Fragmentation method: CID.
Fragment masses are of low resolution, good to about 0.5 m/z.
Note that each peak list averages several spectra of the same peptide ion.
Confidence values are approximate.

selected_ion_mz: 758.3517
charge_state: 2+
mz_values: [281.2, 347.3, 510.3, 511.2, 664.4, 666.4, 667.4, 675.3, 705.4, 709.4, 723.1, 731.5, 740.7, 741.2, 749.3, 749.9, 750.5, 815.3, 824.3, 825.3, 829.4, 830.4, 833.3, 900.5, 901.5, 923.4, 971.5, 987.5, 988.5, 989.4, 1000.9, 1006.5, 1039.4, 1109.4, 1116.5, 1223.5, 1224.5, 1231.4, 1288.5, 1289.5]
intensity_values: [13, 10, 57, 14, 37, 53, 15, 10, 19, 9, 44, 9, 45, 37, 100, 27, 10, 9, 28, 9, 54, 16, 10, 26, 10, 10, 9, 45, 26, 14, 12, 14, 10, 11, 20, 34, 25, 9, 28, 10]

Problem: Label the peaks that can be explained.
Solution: y3 = 347.3, y4 = 510.3, y6 = 666.4, y7 = 829.4, y8 = 900.5, y9 = 987.5, y10 = 1116.5, y12 = 1288.5, b10 = 1006.5, b8-NH3 = 833.3, precursor-H2O++ = 749.3, y6 M+1 = 667.4, y7 M+1 = 830.4, y8 M+1 = 901.5, y12 M+1 = 1289.5

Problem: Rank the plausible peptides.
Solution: LNGDESAYGVYAEK (confident, 99%)

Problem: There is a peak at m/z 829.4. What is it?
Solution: What appears at m/z 829.4 is y7, namely the last 7 residues (YGVYAEK), charge 1+.